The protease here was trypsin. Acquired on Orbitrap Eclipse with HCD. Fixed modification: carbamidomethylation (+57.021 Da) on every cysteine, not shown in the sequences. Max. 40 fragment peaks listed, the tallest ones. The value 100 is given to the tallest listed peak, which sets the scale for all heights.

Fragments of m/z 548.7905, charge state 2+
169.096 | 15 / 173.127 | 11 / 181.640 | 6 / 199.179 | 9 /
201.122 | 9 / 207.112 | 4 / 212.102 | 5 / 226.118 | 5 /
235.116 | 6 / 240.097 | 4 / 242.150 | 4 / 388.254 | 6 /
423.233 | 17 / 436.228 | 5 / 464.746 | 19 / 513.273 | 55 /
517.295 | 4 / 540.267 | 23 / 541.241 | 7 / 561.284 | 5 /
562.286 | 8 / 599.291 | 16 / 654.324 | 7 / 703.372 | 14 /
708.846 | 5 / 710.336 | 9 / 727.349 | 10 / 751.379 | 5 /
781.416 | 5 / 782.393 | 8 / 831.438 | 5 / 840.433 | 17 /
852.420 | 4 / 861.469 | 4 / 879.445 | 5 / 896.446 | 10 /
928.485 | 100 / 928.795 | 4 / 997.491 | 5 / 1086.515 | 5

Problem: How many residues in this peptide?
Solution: The peptide is 9 residues long.

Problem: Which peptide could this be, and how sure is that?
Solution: APPQWELQK
Reliability: 99%
Other contenders: none close

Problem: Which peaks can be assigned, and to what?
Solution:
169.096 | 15 b2 / 173.127 | 11 unknown / 181.640 | 6 unknown / 199.179 | 9 unknown /
201.122 | 9 unknown / 207.112 | 4 unknown / 212.102 | 5 unknown / 226.118 | 5 int PQ /
235.116 | 6 unknown / 240.097 | 4 unknown / 242.150 | 4 int LQ / 388.254 | 6 y3 /
423.233 | 17 unknown / 436.228 | 5 unknown / 464.746 | 19 y7++ / 513.273 | 55 y8++ /
517.295 | 4 y4 / 540.267 | 23 unknown / 541.241 | 7 int PQWE / 561.284 | 5 unknown /
562.286 | 8 unknown / 599.291 | 16 unknown / 654.324 | 7 int PQWEL / 703.372 | 14 y5 /
708.846 | 5 unknown / 710.336 | 9 unknown / 727.349 | 10 unknown / 751.379 | 5 int PPQWEL /
781.416 | 5 unknown / 782.393 | 8 unknown / 831.438 | 5 y6 / 840.433 | 17 unknown /
852.420 | 4 unknown / 861.469 | 4 unknown / 879.445 | 5 unknown / 896.446 | 10 unknown /
928.485 | 100 y7 / 928.795 | 4 unknown / 997.491 | 5 unknown / 1086.515 | 5 unknown

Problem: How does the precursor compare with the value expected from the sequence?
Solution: The calculated value is m/z 548.7929, and the resulting error is -4.4 ppm.

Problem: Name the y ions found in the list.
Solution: y3, y4, y5, y6, y7 and y8.